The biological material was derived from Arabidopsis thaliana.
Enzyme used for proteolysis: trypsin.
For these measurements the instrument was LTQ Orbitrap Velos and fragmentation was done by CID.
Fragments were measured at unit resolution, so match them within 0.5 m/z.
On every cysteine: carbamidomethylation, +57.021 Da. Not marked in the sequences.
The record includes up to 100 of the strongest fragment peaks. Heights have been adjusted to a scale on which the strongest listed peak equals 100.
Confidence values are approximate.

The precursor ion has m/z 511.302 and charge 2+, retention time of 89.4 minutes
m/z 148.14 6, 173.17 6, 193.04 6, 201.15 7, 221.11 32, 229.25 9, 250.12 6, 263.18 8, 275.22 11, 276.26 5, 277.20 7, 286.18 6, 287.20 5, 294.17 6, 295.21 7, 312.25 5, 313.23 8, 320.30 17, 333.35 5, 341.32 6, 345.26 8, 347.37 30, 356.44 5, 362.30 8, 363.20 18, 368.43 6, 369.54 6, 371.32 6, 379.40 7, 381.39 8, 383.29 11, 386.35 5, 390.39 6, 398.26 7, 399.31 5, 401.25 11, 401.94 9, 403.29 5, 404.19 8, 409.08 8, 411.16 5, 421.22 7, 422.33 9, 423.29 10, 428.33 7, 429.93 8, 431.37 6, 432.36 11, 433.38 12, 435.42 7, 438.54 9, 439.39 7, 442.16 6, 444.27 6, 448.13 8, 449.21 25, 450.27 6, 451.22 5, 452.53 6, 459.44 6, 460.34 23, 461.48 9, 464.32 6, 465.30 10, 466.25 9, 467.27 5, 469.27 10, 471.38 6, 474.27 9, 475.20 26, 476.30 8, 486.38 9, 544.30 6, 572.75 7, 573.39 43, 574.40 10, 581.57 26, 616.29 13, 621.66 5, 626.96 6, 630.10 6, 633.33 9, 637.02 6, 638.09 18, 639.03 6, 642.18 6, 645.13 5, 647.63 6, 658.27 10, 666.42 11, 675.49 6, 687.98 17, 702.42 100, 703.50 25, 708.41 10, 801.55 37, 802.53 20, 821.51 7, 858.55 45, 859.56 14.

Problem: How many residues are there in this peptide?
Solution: It contains 9 residues.

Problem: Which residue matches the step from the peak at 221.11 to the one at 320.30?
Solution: Gap of 99.19 observed, consistent with residue mass 99.07 for valine (V).

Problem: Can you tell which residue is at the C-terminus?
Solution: K = lysine.

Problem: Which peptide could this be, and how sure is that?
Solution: YGVELLSIK
How sure: confident, 99%

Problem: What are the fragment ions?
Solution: 193.04 a2, 221.11 b2, 320.30 b3, 347.37 y3, 401.25 y7^2, 449.21 b4, 450.27 b4 M+1, 460.34 y4, 461.48 y4 M+1, 544.30 b5-H2O, 573.39 y5, 574.40 y5 M+1, 675.49 b6, 702.42 y6, 703.50 y6 M+1, 801.55 y7, 802.53 y7 M+1, 858.55 y8, 859.56 y8 M+1

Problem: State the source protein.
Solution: Protein STRICTOSIDINE SYNTHASE-LIKE 4 (SSL4, Q9SD07), residues 303 to 311.

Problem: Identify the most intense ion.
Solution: The signal at m/z 702.42 corresponds to y6, namely the last 6 residues (ELLSIK), charge 1+.

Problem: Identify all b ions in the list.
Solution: b2, b3, b4 and b6.